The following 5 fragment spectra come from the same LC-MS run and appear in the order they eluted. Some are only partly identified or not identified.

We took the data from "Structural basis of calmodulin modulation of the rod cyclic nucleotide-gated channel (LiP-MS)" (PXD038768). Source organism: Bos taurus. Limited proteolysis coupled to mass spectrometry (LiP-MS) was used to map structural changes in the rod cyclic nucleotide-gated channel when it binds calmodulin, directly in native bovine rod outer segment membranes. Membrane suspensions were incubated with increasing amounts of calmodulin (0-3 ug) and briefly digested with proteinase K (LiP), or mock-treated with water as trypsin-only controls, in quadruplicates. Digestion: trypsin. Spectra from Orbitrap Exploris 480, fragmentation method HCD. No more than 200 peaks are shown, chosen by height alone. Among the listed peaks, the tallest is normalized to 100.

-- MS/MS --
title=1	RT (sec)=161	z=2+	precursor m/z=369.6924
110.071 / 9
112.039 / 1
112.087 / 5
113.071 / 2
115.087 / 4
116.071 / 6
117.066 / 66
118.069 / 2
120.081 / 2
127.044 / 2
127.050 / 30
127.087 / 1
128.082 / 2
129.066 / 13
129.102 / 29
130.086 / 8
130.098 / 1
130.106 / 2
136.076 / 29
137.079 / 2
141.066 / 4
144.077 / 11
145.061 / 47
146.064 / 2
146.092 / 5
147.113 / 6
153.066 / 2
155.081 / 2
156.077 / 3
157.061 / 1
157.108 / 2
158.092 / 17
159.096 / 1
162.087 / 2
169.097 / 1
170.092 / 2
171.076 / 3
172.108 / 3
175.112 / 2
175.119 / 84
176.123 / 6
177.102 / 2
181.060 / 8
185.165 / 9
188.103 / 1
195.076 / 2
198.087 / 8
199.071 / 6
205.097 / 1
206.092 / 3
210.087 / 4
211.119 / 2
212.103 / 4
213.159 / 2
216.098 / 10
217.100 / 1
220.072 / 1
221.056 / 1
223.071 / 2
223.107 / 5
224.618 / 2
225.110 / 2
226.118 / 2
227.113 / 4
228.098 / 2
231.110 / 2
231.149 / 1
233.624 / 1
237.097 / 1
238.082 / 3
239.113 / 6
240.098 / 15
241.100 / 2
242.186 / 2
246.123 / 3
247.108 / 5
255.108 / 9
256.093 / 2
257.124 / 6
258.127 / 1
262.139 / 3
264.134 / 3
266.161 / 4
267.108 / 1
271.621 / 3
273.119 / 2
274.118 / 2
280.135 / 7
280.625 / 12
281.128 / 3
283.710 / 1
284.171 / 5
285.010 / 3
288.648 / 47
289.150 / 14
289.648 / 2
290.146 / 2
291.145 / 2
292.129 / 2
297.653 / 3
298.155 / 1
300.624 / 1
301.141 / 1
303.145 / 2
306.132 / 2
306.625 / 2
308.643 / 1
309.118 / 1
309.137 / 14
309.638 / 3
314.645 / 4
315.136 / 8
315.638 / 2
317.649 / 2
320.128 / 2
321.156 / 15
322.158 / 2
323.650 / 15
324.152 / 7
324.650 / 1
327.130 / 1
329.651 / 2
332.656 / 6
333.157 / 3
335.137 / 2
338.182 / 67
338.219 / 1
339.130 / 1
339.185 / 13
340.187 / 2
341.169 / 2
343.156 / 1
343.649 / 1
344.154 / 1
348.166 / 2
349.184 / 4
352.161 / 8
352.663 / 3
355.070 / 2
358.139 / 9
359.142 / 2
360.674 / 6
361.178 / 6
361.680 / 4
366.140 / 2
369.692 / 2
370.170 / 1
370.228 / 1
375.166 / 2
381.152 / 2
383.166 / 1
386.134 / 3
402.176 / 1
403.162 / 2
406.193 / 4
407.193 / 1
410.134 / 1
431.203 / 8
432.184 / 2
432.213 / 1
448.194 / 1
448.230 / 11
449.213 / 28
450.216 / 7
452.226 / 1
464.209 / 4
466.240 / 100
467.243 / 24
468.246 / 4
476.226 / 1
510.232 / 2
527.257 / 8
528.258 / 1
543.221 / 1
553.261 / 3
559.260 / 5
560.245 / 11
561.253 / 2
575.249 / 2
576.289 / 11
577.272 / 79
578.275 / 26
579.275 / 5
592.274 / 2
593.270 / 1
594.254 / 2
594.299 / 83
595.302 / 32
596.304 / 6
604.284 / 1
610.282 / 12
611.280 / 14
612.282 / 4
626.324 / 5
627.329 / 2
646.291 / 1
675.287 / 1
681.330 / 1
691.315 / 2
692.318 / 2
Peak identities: 147.11 y1 +K; 262.14 y2 +D; 406.19 y4 +GS; 553.26 y5 +F; 610.28 y6 +G; 592.27 b6; 129.10 y1-18; 130.09 y1-17; 169.10 b2-17; 575.25 b6-17; 361.18 p-17^2; 369.69 p^2; 120.08 Imm-F; 130.11 y1-18+i; 361.68 p-17^2+i; 407.19 y4+i
Proposed peptide: KGFGSDK, 70%
Observed mass: 737.370 Da

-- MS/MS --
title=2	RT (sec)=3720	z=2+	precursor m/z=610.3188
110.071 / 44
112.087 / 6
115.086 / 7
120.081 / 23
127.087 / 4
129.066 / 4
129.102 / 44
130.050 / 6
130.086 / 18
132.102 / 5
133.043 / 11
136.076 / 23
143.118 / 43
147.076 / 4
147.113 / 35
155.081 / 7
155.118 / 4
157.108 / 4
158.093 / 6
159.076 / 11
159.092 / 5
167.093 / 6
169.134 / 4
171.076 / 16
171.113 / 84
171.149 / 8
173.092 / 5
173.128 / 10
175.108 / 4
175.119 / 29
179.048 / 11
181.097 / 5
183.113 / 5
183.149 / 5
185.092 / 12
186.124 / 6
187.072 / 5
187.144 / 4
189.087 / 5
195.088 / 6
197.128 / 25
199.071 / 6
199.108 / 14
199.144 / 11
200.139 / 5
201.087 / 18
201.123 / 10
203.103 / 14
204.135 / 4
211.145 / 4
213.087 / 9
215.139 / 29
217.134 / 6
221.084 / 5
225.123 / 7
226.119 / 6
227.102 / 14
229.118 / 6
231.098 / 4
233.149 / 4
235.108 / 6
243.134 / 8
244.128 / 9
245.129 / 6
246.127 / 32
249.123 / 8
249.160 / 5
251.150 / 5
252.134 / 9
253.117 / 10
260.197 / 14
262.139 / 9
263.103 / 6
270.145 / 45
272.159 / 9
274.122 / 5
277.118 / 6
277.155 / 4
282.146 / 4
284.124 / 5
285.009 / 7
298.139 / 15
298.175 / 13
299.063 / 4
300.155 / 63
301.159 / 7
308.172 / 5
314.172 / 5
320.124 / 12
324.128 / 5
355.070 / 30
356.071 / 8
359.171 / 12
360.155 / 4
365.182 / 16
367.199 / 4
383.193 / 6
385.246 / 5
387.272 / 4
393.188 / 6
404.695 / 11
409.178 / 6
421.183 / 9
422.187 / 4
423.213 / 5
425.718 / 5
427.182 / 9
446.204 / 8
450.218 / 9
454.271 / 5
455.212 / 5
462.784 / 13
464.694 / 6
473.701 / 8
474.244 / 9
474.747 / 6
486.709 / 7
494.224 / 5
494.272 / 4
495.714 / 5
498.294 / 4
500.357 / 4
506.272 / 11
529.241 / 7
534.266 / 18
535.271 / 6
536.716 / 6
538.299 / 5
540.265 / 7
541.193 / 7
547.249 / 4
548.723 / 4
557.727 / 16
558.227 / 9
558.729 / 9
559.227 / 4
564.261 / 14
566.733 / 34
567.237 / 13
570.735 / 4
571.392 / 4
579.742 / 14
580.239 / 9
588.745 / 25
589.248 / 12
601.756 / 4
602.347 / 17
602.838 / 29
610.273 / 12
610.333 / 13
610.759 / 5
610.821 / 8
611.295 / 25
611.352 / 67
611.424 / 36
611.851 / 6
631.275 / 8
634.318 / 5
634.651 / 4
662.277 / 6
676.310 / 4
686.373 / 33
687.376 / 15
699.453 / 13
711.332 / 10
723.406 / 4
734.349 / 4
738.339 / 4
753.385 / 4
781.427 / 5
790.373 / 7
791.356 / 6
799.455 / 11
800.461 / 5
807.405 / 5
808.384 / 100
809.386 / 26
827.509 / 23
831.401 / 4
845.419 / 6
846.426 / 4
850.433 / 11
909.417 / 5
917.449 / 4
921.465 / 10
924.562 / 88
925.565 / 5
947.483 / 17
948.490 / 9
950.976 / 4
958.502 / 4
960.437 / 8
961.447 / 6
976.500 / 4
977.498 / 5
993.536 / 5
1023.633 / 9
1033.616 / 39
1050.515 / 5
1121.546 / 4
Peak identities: 147.11 y1 +K; 260.20 y2 +L; 686.37 y6; 799.46 y7 +L; 993.54 y9 +GH; 227.10 b2 +PE; 284.12 b3 +G; 421.18 b4 +H; 534.27 b5 +L; 831.40 b8 +PEA; 960.44 b9 +E; 129.10 y1-18; 130.09 y1-17; 976.50 y9-17; 199.11 a2; 393.19 a4; 506.27 a5; 110.07 Imm-H; 422.19 b4+i; 535.27 b5+i; 687.38 y6+i; 800.46 y7+i; 961.45 b9+i; 977.50 y9-17+i
Proposed peptide: PEGHLPEAELK, 65%
Observed mass: 1218.623 Da

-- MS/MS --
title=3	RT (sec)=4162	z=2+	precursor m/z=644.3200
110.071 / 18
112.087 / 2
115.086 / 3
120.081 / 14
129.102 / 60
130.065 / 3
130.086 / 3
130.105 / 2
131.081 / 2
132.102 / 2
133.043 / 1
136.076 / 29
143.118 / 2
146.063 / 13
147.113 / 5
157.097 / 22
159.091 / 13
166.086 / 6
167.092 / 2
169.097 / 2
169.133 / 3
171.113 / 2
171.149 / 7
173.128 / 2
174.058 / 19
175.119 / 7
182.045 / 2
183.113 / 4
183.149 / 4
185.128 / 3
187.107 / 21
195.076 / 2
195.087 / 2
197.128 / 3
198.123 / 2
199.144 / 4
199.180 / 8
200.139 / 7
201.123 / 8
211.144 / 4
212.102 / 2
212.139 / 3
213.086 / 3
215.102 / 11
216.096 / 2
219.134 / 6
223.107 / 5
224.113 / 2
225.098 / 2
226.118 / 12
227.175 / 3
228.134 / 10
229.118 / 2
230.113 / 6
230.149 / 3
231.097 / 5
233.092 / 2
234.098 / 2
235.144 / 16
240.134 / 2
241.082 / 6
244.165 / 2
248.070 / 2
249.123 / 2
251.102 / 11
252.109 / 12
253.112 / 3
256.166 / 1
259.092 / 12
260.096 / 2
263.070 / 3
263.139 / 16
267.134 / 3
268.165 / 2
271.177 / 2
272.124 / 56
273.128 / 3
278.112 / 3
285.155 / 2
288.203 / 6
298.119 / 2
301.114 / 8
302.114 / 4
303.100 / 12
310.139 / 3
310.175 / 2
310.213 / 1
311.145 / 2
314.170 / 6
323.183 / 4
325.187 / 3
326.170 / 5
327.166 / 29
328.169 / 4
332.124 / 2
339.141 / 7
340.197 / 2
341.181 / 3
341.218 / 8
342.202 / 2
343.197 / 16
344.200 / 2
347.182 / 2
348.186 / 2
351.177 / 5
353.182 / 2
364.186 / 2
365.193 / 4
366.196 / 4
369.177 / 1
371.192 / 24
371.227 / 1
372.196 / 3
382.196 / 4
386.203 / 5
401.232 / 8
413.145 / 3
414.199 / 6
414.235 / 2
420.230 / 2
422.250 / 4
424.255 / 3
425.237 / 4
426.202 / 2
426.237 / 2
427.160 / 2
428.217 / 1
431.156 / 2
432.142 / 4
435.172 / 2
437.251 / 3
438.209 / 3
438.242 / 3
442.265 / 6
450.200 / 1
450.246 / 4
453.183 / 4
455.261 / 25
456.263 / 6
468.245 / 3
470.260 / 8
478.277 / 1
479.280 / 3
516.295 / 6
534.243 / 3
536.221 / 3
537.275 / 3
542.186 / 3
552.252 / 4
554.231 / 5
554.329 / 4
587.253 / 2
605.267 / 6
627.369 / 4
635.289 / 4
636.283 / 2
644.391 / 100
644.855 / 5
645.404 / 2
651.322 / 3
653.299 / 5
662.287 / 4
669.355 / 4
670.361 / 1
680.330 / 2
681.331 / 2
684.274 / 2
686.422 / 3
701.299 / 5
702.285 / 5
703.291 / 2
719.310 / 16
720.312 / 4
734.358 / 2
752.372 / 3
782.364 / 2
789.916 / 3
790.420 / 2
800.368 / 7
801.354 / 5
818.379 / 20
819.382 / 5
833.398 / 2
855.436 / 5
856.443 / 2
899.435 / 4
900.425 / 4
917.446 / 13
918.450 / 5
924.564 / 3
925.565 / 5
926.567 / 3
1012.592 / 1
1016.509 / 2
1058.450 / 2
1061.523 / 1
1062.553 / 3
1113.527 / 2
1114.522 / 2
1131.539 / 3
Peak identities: 166.09 y1 +F; 267.13 y2 +T; 605.27 y5 +HSN; 662.29 y6 +G; 719.31 y7 +G; 818.38 y8 +V; 917.45 y9 +V; 1016.51 y10 +V; 1131.54 y11 +D; 157.10 b2 +GV; 272.12 b3 +D; 371.19 b4 +V; 470.26 b5 +V; 249.12 y2-18; 450.20 y4-18; 587.25 y5-18; 701.30 y7-18; 702.29 y7-17; 800.37 y8-18; 801.35 y8-17; 899.44 y9-18; 900.43 y9-17; 1113.53 y11-18; 1114.52 y11-17; 353.18 b4-18; 129.10 a2; 343.20 a4; 442.27 a5; 252.11 int. GGH; 256.17 int. VVG; 314.17 int. VDV; 339.14 int. HSN; 351.18 int. VGGH; 110.07 Imm-H; 120.08 Imm-F; 130.11 a2+i; 253.11 int. GGH+i; 273.13 b3+i; 344.20 a4+i; 372.20 b4+i; 703.29 y7-17+i; 720.31 y7+i; 819.38 y8+i; 918.45 y9+i
Proposed peptide: GVDVVVGGHSNTF, 99%
Precursor mass error: -0.1 ppm
Bond coverage: 9 of 12
Observed mass: 1286.625 Da
Cleavage: one end was not made by the enzyme

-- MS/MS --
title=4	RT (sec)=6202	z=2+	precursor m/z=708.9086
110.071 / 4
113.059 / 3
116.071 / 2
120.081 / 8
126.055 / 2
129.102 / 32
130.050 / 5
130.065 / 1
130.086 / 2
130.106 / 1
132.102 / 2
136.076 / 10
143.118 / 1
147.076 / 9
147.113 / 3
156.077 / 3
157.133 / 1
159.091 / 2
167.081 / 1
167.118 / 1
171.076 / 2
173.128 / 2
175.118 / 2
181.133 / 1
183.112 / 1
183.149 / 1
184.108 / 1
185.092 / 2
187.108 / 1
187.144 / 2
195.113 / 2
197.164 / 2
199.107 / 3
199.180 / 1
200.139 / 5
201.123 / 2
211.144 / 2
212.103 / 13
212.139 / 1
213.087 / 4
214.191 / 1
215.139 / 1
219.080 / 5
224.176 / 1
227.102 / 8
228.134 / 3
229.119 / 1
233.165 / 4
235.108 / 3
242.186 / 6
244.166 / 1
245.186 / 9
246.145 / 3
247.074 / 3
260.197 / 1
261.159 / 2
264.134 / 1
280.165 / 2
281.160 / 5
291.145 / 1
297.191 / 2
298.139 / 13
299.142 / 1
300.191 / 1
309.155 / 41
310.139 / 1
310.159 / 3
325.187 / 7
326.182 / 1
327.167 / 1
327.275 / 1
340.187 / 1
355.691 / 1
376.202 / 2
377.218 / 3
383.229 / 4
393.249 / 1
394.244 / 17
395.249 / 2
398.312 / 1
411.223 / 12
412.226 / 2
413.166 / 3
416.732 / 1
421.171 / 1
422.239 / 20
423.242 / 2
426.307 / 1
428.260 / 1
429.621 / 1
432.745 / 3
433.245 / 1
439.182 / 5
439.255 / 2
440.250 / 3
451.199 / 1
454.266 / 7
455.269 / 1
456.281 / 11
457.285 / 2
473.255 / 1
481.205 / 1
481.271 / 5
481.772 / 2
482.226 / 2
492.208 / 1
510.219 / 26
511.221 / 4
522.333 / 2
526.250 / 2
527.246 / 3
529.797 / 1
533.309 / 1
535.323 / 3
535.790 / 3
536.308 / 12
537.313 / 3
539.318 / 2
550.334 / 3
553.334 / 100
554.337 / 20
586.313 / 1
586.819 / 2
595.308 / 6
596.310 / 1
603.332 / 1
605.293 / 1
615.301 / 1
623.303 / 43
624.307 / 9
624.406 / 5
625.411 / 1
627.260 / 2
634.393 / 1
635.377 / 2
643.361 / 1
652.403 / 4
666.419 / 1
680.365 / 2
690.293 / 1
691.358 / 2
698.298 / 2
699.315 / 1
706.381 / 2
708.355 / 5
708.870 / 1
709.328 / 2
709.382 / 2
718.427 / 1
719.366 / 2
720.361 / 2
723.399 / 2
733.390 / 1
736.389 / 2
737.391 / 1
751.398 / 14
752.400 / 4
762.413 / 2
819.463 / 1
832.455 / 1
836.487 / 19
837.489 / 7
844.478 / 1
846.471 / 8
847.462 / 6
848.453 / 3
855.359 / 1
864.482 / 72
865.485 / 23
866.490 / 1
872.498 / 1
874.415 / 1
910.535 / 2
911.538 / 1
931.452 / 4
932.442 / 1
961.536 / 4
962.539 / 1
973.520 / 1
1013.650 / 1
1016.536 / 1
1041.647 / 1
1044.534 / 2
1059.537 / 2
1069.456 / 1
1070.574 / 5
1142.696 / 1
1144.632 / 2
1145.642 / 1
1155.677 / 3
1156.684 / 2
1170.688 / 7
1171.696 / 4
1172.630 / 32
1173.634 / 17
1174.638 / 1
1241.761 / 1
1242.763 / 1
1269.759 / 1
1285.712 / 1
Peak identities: 132.10 y1 +L; 245.19 y2 +I; 456.28 y4 +PN; 553.33 y5 +P; 666.42 y6 +I; 242.19 b2 +KI; 454.27 b4 +PD; 680.37 b6 +PE; 751.40 b7 +A; 376.20 b7^2; 864.48 b8 +I; 432.75 b8^2; 961.54 b9 +P; 481.27 b9^2; 529.80 b10^2 +P; 1172.63 b11 +N; 586.82 b11^2; 1285.71 b12 +I; 643.36 b12^2; 439.26 y4-17; 536.31 y5-17; 224.18 b2-18; 533.31 b5-18; 733.39 b7-18; 846.47 b8-18; 847.46 b8-17; 214.19 a2; 723.40 a7; 836.49 a8; 1144.63 a11; 298.14 int. PEA; 309.16 int. PPN; 310.14 int. PDP; 325.19 int. PNI; 411.22 int. PEAI; 413.17 int. DPEA; 422.24 int. IPPN; 439.18 int. PDPE; 510.22 int. PDPEA; 623.30 int. PDPEAI; 299.14 int. PEA+i; 310.16 int. PPN+i; 412.23 int. PEAI+i; 423.24 int. IPPN+i; 433.25 b8^2+i; 455.27 b4+i; 457.29 y4+i; 481.77 b9^2+i; 511.22 int. PDPEA+i; 537.31 y5-17+i; 554.34 y5+i; 624.31 int. PDPEAI+i; 752.40 b7+i; 837.49 a8+i; 865.49 b8+i; 866.49 b8+2i; 962.54 b9+i; 1145.64 a11+i; 1173.63 b11+i; 1174.64 b11+2i
Proposed peptide: KIPDPEAIPPNIL, 99%
Precursor mass error: +0.2 ppm
Bond coverage: 9 of 12
Observed mass: 1415.803 Da
Cleavage: one end was not made by the enzyme

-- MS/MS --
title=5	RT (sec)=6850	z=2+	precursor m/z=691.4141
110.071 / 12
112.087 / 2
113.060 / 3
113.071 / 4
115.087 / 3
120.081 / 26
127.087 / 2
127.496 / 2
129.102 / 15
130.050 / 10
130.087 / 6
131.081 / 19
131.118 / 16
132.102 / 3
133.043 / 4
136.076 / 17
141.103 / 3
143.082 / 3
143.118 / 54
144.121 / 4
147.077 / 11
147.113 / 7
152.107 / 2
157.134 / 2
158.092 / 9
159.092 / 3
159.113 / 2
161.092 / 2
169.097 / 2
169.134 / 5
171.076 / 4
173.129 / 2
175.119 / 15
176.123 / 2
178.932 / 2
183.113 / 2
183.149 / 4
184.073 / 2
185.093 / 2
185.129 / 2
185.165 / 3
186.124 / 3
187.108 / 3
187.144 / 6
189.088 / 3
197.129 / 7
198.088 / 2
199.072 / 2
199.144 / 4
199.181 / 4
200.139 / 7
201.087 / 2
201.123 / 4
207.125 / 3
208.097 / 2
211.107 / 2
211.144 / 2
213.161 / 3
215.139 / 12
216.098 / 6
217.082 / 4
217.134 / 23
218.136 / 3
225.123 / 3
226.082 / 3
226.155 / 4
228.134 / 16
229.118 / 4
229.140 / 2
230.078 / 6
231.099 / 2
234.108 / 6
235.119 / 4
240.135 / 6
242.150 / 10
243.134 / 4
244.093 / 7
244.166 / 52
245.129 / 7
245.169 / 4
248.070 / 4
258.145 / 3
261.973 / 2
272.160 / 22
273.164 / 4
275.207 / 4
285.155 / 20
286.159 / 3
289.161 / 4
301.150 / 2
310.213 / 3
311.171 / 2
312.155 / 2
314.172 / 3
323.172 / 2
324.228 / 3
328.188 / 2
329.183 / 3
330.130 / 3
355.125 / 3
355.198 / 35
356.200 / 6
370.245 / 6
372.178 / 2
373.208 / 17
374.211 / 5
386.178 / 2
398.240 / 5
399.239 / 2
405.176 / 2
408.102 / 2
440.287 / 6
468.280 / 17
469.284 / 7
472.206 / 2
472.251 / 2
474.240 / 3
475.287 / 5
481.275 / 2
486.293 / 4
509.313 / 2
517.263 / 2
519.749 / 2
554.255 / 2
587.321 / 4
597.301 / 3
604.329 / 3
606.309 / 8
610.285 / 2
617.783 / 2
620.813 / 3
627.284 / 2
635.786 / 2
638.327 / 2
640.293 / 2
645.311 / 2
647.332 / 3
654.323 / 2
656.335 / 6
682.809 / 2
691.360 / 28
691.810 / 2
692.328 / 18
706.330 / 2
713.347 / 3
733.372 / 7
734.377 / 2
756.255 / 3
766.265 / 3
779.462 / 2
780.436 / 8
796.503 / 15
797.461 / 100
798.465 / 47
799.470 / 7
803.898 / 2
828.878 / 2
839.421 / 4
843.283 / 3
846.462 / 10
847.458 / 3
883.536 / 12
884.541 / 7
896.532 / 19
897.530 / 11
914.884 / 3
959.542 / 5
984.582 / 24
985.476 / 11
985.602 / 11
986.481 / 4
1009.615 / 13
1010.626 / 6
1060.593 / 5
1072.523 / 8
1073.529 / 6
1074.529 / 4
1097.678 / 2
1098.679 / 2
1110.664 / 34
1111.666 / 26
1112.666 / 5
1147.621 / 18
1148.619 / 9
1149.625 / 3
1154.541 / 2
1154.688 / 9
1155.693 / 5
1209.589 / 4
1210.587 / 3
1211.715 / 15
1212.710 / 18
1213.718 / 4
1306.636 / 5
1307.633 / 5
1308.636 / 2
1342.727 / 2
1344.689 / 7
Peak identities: 175.12 y1 +R; 289.16 y2 +N; 474.24 y4 +AN; 587.32 y5 +L; 797.46 y7 +PL; 896.53 y8 +V; 1009.62 y9 +L; 1110.66 y10 +T; 272.16 b2 +[Carbamidomethyl]-TL; 373.21 b3 +T; 486.29 b4 +L; 158.09 y1-17; 386.18 y3-17; 780.44 y7-17; 355.20 b3-18; 468.28 b4-18; 131.08 a1; 244.17 a2; 310.21 int. LVP; 324.23 int. PLL; 112.09 Imm-R-17; 176.12 y1+i; 245.17 a2+i; 273.16 b2+i; 356.20 b3-18+i; 374.21 b3+i; 469.28 b4-18+i; 798.47 y7+i; 799.47 y7+2i; 897.53 y8+i; 1010.63 y9+i; 1111.67 y10+i; 1112.67 y10+2i
Proposed peptide: [Carbamidomethyl]-TLTLVPLLANNR, 60%
Observed mass: 1380.814 Da